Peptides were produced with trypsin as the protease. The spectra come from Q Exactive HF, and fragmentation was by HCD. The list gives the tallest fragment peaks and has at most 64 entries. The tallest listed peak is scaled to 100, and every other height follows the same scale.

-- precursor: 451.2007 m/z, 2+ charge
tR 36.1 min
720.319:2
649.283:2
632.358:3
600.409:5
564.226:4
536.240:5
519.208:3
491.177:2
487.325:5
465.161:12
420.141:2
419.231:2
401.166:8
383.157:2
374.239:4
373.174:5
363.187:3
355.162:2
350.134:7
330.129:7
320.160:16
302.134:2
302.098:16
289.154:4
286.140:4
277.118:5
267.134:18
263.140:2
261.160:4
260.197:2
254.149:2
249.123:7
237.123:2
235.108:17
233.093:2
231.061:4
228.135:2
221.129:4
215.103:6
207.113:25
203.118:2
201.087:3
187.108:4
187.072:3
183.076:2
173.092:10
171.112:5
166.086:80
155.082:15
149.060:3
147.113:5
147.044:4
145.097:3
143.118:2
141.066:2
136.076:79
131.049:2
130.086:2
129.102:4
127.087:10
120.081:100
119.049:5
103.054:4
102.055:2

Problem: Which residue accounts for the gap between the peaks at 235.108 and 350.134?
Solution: Spacing 115.026 -> aspartate (D), residue mass 115.027.

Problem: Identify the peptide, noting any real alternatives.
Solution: YADDVATF (0.99)

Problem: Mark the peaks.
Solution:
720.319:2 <y7-H2O>
649.283:2 <y6-H2O>
632.358:3 <none>
600.409:5 <none>
564.226:4 <b5>
536.240:5 <none>
519.208:3 <none>
491.177:2 <none>
487.325:5 <none>
465.161:12 <b4>
420.141:2 <none>
419.231:2 <y4-H2O>
401.166:8 <internal ADDV>
383.157:2 <none>
374.239:4 <none>
373.174:5 <none>
363.187:3 <none>
355.162:2 <none>
350.134:7 <b3>
330.129:7 <internal DDV>
320.160:16 <y3-H2O>
302.134:2 <none>
302.098:16 <internal ADD>
289.154:4 <none>
286.140:4 <internal DVA>
277.118:5 <none>
267.134:18 <y2>
263.140:2 <none>
261.160:4 <none>
260.197:2 <none>
254.149:2 <none>
249.123:7 <y2-H2O>
237.123:2 <none>
235.108:17 <b2>
233.093:2 <none>
231.061:4 <internal DD>
228.135:2 <none>
221.129:4 <none>
215.103:6 <internal DV>
207.113:25 <a2>
203.118:2 <none>
201.087:3 <none>
187.108:4 <internal DV-CO>
187.072:3 <internal AD>
183.076:2 <none>
173.092:10 <internal AT>
171.112:5 <internal VA>
166.086:80 <y1>
155.082:15 <internal AT-H2O>
149.060:3 <none>
147.113:5 <none>
147.044:4 <none>
145.097:3 <internal AT-CO>
143.118:2 <internal VA-CO>
141.066:2 <none>
136.076:79 <immonium Y>
131.049:2 <none>
130.086:2 <none>
129.102:4 <none>
127.087:10 <none>
120.081:100 <immonium F>
119.049:5 <none>
103.054:4 <none>
102.055:2 <none>